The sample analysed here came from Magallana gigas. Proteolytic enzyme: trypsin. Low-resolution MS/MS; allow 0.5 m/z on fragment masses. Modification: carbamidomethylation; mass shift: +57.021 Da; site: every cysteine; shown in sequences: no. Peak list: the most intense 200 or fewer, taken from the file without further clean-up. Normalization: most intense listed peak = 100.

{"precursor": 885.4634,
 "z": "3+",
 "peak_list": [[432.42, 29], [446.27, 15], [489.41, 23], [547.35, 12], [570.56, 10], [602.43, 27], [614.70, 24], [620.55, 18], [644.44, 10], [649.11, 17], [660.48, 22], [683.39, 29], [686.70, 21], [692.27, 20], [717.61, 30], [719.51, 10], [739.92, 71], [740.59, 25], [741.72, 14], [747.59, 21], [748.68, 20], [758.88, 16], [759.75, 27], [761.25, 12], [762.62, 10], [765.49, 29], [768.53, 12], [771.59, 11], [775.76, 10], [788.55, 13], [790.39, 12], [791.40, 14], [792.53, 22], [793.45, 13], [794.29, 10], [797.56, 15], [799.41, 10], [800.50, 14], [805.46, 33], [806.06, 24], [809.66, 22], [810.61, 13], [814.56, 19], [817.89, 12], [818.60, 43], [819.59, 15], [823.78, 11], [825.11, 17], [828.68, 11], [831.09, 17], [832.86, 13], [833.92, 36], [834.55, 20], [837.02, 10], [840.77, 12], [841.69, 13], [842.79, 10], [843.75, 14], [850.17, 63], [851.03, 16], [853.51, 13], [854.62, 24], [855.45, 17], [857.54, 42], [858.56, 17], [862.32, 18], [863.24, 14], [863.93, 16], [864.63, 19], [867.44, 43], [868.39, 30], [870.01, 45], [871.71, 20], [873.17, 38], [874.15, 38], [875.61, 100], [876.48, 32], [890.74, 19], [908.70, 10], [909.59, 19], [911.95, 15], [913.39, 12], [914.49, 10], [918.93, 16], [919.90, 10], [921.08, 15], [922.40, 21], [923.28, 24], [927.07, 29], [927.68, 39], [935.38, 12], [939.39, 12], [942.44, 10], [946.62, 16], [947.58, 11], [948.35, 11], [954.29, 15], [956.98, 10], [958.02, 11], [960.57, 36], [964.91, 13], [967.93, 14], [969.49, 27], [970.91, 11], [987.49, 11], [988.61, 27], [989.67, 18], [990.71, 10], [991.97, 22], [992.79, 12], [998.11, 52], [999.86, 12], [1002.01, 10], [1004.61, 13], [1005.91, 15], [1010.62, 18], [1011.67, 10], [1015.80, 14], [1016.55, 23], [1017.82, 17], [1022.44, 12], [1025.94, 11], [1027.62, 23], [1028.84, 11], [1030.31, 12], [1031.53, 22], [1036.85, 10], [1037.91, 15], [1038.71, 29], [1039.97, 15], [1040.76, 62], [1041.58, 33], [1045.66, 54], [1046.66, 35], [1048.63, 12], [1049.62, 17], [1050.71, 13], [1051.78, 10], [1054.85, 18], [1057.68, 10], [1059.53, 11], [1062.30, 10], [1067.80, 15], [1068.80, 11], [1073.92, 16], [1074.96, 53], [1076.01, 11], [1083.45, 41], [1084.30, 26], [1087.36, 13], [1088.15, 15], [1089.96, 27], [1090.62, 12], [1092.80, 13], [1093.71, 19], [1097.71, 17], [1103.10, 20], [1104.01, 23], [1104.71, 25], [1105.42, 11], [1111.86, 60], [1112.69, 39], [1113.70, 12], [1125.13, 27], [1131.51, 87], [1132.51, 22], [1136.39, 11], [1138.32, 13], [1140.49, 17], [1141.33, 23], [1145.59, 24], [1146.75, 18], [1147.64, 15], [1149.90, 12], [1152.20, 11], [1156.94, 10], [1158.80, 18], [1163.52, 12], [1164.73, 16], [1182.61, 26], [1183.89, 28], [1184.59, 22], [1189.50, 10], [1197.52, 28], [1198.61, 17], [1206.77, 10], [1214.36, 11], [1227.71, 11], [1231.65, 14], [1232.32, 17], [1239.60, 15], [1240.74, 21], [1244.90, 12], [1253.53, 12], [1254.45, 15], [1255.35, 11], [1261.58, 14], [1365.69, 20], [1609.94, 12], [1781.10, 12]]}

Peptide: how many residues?
Length: 31 residues.

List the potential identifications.
GPGGSSGGEGALIAAGGSILGIGTDIGGSIR - almost certain

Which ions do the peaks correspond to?
432.42 y4
489.41 y5
602.43 y6
717.61 y7
818.60 y8
875.61 y9
988.61 y10
1045.66 y11
1158.80 y12
956.98 y21^2
814.56 b11
927.68 b12
1040.76 b13
1111.86 b14
620.55 b16^2
649.11 b17^2
1609.94 b20
805.46 b20^2
833.92 b21^2
890.74 b22^2
1074.96 b26-18^2
819.59 y8 iso1
876.48 y9 iso1
989.67 y10 iso1
1041.58 b13 iso1
1046.66 y11 iso1
1112.69 b14 iso1

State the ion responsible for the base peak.
What appears at m/z 875.61 is y9, namely the last 9 residues (GTDIGGSIR), charge 1+.

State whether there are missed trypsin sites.
No site was missed.

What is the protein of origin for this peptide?
fatty acid amide hydrolase (A0A8W8MS98), residues 219 to 249; it is shared, with other genes numbering 1.